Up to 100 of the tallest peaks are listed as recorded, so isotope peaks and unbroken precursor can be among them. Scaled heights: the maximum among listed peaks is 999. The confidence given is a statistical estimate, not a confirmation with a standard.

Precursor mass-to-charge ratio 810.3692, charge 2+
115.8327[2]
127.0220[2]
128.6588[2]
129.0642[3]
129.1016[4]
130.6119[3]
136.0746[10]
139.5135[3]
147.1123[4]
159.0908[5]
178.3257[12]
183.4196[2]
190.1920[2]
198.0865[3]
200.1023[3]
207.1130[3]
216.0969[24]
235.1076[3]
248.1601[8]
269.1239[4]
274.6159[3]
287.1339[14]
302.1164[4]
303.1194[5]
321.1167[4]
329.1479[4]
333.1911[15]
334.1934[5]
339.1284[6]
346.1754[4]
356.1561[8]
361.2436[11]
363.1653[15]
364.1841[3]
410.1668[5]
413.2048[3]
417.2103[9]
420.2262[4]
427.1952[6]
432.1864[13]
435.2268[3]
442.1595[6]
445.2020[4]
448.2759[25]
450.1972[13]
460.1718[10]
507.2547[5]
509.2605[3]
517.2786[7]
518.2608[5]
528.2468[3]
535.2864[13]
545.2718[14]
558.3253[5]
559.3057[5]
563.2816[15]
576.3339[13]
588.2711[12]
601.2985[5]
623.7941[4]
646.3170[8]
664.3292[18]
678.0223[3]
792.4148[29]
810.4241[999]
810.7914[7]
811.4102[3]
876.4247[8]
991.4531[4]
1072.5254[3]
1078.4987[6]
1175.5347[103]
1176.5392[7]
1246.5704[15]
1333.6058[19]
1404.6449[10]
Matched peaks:
mz,ion
876.4247,y7
991.4531,y8 +D
1175.5347,y10 +PS
588.2711,y10++
1246.5704,y11 +A
623.7941,y11++
1333.6058,y12 +S
1404.6449,y13 +A
216.0969,b2 +TN
287.1339,b3 +A
445.2020,b5 +SA
198.0865,b2-H2O
269.1239,b3-H2O
356.1561,b4-H2O
427.1952,b5-H2O
417.2103,a5
413.2048,int(PSDL)
1176.5392,y10 M+1
Hits:
- TNASAPSDLSTTC[+125.0477]AR, probability 99%
PTMs: N-ethylmaleimide on C13; Chemical formula: C64H106N20O27S; Theoretical neutral mass: 1618.7257 Da; Matched intensity: 16%; Organism: Rhodotorula toruloides; Precursor neutral mass: 1618.724 Da; Order not shown by the fragments: T1-N2, P6-S7, L9-R15

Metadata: Species in the dataset: Yarrowia lipolytica and Rhodotorula toruloides. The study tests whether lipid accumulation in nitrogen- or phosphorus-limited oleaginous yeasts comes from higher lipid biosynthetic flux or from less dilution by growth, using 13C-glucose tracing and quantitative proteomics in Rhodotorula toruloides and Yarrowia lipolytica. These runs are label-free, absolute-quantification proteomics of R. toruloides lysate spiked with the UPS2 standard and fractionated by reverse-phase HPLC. The sample: strain: IFO0880; material: cells; method: label-free data-dependent acquisition, Orbitrap Fusion Lumos. Protein digestion was performed with trypsin. Note that fragmentation was by HCD.